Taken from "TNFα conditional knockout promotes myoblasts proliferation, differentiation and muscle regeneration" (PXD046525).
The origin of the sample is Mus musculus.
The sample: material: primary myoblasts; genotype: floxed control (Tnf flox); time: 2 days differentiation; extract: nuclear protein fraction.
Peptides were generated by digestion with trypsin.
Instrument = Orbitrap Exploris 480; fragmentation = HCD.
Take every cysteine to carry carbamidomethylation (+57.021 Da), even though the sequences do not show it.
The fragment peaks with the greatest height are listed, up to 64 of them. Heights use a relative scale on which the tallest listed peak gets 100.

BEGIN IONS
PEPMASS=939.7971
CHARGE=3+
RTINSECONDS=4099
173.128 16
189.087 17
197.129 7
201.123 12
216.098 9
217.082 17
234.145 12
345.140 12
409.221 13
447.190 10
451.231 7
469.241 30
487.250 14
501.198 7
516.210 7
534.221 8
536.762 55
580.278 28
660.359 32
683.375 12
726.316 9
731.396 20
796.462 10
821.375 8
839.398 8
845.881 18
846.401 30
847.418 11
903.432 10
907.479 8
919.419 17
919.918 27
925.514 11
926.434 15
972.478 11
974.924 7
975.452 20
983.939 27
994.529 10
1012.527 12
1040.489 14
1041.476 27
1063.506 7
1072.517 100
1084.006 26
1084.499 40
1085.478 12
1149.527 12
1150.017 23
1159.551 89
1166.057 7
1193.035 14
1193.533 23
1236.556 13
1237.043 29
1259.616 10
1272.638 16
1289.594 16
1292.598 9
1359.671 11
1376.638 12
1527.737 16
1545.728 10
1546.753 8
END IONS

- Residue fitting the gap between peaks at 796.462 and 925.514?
  The difference is 129.052, which corresponds to glutamate (E), residue mass 129.043.

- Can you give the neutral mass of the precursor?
  It comes to 2816.369 Da, via (m/z − 1.00728) × 3.

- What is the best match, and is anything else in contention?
    SLGTGAPVIESPYGESISPEDAPESISK | confident, 99%

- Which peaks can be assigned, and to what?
  173.128: a2
197.129: internal-PV
201.123: b2
216.098: internal-GTG
234.145: y2
447.190: internal-PYGE
469.241: b6-H2O
487.250: b6
534.221: internal-PYGES
536.762: y10++
580.278: y11++
660.359: y6
683.375: b8
731.396: y7
796.462: b9
845.881: y16-H2O++
846.401: y16-NH3++
903.432: y17++
907.479: b10-H2O
925.514: b10
975.452: y9
994.529: b11-H2O
1012.527: b11
1072.517: y10
1159.551: y11
1166.057: y22++
1272.638: b13
1359.671: y13
1527.737: b16-H2O
1545.728: b16
Further peaks fit a co-eluting peptide: SEQSSMSIEFGQESPEHSLAMDFSR (3+, m/z 939.41): b2 217.082, b3 345.140, y3 409.221, y8 926.434, y9 1063.506, y11 1289.594